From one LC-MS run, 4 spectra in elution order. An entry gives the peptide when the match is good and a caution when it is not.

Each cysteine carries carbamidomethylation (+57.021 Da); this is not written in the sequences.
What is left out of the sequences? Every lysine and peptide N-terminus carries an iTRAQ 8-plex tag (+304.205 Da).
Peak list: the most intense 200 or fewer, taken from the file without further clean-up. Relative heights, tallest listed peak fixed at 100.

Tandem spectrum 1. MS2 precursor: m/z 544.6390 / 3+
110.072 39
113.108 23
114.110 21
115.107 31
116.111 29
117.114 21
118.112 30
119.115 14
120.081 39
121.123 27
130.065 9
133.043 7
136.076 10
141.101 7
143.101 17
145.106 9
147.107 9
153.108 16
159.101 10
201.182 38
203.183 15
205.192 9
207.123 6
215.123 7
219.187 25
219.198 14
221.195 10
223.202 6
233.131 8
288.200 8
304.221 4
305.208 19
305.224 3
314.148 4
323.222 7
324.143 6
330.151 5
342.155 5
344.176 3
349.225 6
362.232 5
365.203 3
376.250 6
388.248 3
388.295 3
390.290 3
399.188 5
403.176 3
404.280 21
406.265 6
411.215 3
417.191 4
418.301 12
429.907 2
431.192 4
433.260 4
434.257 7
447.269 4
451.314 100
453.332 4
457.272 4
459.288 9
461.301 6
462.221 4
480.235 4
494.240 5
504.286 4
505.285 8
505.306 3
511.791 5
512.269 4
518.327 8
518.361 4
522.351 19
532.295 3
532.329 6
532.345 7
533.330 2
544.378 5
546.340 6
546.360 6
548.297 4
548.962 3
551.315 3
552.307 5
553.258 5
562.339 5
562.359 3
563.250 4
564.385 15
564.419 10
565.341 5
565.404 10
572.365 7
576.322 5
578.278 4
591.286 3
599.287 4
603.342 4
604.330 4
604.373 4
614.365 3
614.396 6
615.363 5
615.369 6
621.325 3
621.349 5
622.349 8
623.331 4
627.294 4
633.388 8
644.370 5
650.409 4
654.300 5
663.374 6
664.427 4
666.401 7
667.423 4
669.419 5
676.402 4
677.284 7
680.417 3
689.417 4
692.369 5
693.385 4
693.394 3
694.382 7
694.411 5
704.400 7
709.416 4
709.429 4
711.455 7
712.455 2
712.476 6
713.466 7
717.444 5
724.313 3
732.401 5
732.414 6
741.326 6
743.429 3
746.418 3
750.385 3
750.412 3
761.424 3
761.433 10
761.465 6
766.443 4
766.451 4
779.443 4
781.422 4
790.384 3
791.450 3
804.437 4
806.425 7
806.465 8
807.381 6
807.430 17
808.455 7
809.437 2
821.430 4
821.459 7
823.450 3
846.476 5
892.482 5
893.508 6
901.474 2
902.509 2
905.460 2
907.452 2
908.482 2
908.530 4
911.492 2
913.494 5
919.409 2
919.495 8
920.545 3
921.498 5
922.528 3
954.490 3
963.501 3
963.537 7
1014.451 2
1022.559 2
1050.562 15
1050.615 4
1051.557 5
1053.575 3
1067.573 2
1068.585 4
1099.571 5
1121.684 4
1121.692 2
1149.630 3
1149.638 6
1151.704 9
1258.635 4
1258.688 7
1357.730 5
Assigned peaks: 451.31 y1 +K | 522.35 y2 +A | 669.42 y3 +F | 404.28 b1 +V | 532.35 b2 +Q | 663.37 b3 +M | 750.41 b4 +S | 821.46 b5 +A | 892.48 b6 +A | 963.54 b7 +A | 433.26 y6-NH3^2 | 732.40 b4-H2O | 113.11 reporter | 114.11 reporter | 115.11 reporter | 116.11 reporter | 117.11 reporter | 118.11 reporter | 119.12 reporter | 121.12 reporter
Candidates:
  VQMSAAAFAK, probable, 90%
Elemental formula: C59[13C]14H122N18[15N]2O19S
Monoisotopic mass: 1630.9326 Da

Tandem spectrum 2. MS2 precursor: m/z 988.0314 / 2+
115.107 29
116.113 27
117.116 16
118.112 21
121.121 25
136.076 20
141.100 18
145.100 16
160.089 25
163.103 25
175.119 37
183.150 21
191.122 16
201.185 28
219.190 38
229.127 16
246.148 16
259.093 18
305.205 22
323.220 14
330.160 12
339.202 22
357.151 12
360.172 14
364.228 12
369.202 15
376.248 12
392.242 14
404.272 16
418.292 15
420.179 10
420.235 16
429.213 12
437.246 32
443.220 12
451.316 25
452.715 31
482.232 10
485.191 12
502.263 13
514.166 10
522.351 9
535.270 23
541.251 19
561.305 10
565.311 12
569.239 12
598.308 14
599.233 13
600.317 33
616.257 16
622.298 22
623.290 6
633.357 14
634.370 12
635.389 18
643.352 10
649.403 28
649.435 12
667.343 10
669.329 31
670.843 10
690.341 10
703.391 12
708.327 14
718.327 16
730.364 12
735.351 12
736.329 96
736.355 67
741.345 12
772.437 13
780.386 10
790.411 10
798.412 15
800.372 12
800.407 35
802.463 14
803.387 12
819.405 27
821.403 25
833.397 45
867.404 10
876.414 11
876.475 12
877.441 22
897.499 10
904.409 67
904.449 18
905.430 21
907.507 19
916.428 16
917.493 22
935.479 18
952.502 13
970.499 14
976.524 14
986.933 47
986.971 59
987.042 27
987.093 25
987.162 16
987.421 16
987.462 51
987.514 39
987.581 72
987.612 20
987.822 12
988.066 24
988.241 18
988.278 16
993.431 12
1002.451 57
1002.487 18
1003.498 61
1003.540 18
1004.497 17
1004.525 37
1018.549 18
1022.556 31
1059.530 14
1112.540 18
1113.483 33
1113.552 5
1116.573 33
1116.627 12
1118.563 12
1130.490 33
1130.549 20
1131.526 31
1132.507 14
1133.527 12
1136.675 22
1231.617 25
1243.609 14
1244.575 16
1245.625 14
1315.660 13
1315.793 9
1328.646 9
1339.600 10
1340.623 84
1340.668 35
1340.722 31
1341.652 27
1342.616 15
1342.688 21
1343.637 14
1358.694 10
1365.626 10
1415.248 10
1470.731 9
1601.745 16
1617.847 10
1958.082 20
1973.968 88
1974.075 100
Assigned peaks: none made
Candidates: unidentified

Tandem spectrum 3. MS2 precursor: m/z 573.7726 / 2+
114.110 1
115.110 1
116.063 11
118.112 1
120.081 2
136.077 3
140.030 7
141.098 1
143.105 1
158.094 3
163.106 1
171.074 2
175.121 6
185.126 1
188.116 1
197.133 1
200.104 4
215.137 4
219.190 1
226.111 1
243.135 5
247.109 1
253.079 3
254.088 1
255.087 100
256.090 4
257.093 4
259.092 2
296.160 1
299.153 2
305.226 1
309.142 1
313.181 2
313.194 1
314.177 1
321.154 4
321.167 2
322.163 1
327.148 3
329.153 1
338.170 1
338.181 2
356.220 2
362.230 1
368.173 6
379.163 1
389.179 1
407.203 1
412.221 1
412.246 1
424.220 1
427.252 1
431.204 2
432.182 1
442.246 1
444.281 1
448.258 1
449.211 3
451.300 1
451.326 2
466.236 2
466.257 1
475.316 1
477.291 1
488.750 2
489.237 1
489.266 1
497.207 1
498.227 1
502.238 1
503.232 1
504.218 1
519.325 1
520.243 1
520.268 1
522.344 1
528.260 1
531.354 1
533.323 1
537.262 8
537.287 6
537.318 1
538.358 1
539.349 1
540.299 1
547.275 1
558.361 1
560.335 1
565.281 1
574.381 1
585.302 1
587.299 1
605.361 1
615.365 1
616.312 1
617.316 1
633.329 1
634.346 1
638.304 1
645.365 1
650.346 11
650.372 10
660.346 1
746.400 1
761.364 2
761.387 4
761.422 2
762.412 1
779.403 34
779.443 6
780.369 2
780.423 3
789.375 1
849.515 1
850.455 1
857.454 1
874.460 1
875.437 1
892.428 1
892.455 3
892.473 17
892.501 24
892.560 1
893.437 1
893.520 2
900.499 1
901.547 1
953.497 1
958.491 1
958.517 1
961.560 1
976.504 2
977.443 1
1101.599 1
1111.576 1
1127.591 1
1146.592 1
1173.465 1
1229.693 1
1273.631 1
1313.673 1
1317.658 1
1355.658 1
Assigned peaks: none made
Candidates: unknown

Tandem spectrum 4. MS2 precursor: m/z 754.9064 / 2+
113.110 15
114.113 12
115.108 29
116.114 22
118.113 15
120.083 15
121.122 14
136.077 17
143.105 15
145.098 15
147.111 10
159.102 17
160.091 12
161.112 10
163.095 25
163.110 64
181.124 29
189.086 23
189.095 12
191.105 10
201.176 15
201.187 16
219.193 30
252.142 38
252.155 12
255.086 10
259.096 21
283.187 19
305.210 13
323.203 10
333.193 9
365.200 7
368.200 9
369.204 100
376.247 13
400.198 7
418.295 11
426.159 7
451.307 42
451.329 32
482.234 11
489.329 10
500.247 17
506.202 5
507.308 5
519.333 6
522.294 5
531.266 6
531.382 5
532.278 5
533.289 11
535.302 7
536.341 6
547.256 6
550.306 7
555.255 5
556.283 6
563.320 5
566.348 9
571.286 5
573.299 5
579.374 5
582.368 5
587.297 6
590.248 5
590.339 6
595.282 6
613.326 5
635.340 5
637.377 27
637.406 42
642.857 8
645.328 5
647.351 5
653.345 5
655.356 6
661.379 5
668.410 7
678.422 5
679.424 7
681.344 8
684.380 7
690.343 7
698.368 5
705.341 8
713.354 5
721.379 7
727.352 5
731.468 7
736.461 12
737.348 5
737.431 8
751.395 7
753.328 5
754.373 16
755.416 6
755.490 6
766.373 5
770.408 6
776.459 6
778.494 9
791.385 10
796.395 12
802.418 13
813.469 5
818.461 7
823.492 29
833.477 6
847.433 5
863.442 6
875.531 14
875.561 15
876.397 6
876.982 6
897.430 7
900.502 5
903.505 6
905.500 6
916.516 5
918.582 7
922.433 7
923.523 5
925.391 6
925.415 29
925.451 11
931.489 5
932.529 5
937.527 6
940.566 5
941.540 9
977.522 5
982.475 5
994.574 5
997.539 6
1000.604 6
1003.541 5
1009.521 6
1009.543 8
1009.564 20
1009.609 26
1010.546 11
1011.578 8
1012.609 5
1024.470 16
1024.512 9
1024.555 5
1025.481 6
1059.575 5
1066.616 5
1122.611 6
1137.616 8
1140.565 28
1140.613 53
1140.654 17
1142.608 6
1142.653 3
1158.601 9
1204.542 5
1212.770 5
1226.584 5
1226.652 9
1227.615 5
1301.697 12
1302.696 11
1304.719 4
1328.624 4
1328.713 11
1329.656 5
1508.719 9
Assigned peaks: none made
Candidates: no reliable match

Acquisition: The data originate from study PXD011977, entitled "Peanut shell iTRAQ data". Sample species: Arachis hypogaea. Sample details: run type: fraction series; material: shell; extract: high-pH reversed-phase peptide fraction; itraq channels: mixed treatment conditions. The peptides come from proteins digested with trypsin. MS used: TripleTOF 5600.